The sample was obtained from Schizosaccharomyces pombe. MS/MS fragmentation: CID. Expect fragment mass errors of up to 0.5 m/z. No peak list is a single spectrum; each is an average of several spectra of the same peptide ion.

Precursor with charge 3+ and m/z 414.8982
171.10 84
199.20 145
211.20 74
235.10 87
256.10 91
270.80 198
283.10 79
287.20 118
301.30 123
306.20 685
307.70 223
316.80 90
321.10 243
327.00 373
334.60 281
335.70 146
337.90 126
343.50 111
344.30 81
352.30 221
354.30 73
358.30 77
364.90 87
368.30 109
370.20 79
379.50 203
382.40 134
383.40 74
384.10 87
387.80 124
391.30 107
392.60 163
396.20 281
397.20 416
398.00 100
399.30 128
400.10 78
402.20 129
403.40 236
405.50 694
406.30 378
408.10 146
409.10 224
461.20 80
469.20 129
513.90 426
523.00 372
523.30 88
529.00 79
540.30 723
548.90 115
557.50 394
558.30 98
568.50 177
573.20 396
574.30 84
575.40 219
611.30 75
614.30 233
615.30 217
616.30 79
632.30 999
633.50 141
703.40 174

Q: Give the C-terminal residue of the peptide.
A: K, lysine.

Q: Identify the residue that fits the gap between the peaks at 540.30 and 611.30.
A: They sit 71.00 apart, and that matches alanine (A) (residue mass 71.04).

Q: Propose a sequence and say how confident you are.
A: VVAAQAAGNTNVK
ID confidence: 99%

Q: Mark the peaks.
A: 632.30 y6, 540.30 b6, 306.20 b7²⁺, 523.00 y11²⁺, 334.60 b8²⁺, 409.10 precursor-H2O³⁺, 352.30 y7²⁺, 575.40 y5, 270.80 b6²⁺, 703.40 y7, 199.20 b2, 469.20 b5, 387.80 y8²⁺, 548.90 b12²⁺, 316.80 y6²⁺, 171.10 a2 or b4²⁺, 461.20 y4, 611.30 b7

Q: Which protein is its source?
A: Lysophospholipase 1 (plb1, P78854), residues 453 to 465.

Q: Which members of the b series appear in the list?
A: b2, b5, b6, b7, b8 and b12.